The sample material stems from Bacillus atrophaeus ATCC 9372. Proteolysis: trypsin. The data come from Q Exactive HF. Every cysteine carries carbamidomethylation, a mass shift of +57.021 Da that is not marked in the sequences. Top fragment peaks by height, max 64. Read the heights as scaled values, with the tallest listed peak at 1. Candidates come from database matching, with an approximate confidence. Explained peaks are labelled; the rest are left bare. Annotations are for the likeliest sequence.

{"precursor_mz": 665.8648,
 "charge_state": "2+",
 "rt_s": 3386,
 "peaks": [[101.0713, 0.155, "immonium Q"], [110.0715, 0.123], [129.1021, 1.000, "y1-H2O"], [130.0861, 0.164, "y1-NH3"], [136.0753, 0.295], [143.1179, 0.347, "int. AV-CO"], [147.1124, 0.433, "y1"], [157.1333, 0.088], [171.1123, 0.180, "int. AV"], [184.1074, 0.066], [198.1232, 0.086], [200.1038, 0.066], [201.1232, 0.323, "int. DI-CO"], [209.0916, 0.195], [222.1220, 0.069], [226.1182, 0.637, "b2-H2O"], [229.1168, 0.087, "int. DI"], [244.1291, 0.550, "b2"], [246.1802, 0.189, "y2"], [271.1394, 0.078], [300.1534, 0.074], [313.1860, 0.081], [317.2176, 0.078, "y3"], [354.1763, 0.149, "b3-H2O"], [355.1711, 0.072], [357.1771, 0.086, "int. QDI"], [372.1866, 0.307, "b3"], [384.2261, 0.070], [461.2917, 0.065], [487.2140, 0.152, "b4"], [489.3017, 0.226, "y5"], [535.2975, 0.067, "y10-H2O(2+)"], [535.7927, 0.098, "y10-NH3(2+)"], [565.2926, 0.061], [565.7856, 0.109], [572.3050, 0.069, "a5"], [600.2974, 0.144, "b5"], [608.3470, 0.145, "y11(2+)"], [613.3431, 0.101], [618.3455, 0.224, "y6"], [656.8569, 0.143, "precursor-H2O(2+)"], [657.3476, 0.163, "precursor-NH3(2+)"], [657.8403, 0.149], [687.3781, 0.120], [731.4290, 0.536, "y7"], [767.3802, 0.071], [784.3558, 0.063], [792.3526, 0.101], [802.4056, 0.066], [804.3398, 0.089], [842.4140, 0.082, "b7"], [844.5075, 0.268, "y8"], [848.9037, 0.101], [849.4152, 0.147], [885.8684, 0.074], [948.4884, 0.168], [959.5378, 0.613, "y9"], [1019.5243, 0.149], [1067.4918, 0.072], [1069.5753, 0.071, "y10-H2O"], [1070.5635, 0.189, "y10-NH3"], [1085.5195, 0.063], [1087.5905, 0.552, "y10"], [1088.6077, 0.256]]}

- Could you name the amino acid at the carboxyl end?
  K, that is, lysine.

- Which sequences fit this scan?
  DKQDILETAAVK (very high)
Looks chimeric with: IAQAVQEMWKK, 2+, precursor 666.36. Ions: b3 (313.1860), b4 (384.2261), y7 (948.4884), y8 (1019.5243)